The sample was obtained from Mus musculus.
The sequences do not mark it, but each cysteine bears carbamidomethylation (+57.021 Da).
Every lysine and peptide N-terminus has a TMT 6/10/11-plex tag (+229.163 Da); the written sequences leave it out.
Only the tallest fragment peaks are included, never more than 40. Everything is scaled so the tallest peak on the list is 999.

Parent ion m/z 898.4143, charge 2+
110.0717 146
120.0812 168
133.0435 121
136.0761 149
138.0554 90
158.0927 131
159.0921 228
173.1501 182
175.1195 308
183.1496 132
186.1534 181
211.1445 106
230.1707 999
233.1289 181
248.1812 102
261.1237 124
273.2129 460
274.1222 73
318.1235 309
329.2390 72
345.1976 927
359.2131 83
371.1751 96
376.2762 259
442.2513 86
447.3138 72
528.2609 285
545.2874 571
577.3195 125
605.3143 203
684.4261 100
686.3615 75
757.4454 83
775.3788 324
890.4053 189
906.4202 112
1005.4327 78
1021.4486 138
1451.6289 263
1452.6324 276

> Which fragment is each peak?
immonium C(cam) 133.0435
immonium Y 136.0761
y1-NH3 158.0927
immonium W 159.0921
y1 175.1195
internal-PL-CO 183.1496
internal-PL 211.1445
whole tag 230.1707
internal-PY-CO 233.1289
internal-PY 261.1237
internal-LC 274.1222
y2-NH3 318.1235
b1 345.1976
internal-PLC 371.1751
b2 442.2513
y4-NH3 528.2609
y4 545.2874
a3 577.3195
b3 605.3143
y6 775.3788
y7 890.4053
b5 906.4202
y8 1005.4327
b6 1021.4486
y11 1451.6289
y11 M+1 1452.6324

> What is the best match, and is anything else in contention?
DPYWN[Deamidated]DTEPLCR
P(correct): 99%

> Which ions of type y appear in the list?
y1, y4, y6, y7, y8 and y11.

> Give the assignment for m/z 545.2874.
m/z 545.2874 is y4: the last 4 residues (PLCR), charge 1+.